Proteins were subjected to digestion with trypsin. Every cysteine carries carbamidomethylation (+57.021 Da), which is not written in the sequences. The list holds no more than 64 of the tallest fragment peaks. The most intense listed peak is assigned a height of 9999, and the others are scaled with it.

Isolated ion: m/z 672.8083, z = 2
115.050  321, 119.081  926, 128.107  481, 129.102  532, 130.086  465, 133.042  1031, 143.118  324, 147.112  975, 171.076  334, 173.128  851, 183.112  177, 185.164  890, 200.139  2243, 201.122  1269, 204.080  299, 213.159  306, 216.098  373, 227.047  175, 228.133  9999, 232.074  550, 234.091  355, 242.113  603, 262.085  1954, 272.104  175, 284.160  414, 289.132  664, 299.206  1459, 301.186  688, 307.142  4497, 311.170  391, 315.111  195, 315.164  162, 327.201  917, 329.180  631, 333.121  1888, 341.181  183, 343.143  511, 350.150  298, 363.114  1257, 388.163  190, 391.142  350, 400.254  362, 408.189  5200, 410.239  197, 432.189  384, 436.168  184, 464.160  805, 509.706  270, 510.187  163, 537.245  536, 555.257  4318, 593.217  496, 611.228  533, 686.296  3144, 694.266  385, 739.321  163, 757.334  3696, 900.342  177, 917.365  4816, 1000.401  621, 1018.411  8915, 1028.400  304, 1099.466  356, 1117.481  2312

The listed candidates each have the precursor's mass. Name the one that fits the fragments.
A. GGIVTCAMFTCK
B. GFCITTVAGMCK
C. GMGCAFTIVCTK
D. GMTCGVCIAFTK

Answer A: GGIVTCAMFTCK.

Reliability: near certain
Fragment assignments:
147.112 y1
307.142 y2
408.189 y3
555.257 y4
686.296 y5
757.334 y6
917.365 y7
1018.411 y8
509.706 y8++
1117.481 y9
115.050 b2
228.133 b3
327.201 b4
129.102 y1-H2O
130.086 y1-NH3
289.132 y2-H2O
537.245 y4-H2O
739.321 y6-H2O
900.342 y7-NH3
1000.401 y8-H2O
1099.466 y9-H2O
410.239 b5-H2O
200.139 a3
299.206 a4
173.128 internal VT-CO
183.112 internal VT-H2O
185.164 internal IV-CO
201.122 internal VT
204.080 internal CA-CO
213.159 internal IV
232.074 internal CA
234.091 internal TC-CO
262.085 internal TC
315.111 internal TCA-H2O
333.121 internal TCA
350.150 internal AMF
363.114 internal CAM
432.189 internal VTCA
464.160 internal TCAM
133.042 C(cam) immonium